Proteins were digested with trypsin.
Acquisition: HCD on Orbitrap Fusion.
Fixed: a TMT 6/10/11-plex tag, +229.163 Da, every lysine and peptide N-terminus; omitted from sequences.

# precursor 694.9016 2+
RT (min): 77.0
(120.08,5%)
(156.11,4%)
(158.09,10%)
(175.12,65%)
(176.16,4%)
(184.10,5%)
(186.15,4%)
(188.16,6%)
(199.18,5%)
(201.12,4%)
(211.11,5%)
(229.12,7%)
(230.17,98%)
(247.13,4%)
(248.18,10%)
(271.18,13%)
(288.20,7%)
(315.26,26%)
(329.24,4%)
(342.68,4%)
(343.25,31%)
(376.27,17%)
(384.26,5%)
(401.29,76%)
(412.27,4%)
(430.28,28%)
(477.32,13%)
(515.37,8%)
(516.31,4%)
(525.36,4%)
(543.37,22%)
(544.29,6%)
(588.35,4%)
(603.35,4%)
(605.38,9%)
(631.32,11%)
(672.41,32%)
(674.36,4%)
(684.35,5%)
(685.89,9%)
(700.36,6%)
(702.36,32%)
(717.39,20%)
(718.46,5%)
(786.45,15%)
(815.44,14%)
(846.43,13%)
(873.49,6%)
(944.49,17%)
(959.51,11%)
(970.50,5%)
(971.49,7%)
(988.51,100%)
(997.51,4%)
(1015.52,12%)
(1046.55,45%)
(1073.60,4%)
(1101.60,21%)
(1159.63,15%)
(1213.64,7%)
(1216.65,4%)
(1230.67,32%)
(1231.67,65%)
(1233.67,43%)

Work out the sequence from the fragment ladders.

Converting the precursor at m/z 694.9016 (2+) to neutral mass gives 1387.789 Da.

Starting from water plus a proton (19.018), the y series reads from the C-terminus:
y1 175.12: +156.10 = R
y2 288.20: +113.08 = L/I
y3 401.29: +113.09 = L/I
y4 516.31: +115.02 = D
y5 603.35: +87.04 = S
y6 717.39: +114.04 = N
y7 846.43: +129.04 = E
y8 959.51: +113.08 = L/I
y9 1046.55: +87.04 = S
Gap from the last y ion to MH+: 342.25 = L/I with the terminal +229.16

The b ladder begins at 1.007 (a proton) and is read from the N-terminus:
b1 343.25: +342.24 = L/I with the terminal +229.16
b2 430.28: +87.03 = S
b3 543.37: +113.09 = L/I
b4 672.41: +129.04 = E
b5 786.45: +114.04 = N
b6 873.49: +87.04 = S
b7 988.51: +115.02 = D
b8 1101.60: +113.09 = L/I
MH+ minus water minus the last b ion: 269.19 = a gap (could be L/I + R, in either order)

matched_peptide = LSIENSDLLR; calculated_mass = 1387.787 Da. These steps cannot tell L from I.

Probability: 99%
Peak labels: 158.09 [y1-NH3]; 175.12 [y1]; 201.12 [int SI]; 229.12 [int DL]; 230.17 [cleaved tag]; 271.18 [y2-NH3]; 288.20 [y2]; 315.26 [a1]; 343.25 [b1]; 384.26 [y3-NH3]; 401.29 [y3]; 412.27 [b2-H2O]; 430.28 [b2]; 515.37 [a3]; 516.31 [y4]; 525.36 [b3-H2O]; 543.37 [b3]; 603.35 [y5]; 672.41 [b4]; 685.89 [precursor-H2O(2+)]; 700.36 [y6-NH3]; 717.39 [y6]; 786.45 [b5]; 846.43 [y7]; 873.49 [b6]; 959.51 [y8]; 970.50 [b7-H2O]; 971.49 [b7-NH3]; 988.51 [b7]; 1046.55 [y9]; 1073.60 [a8]; 1101.60 [b8]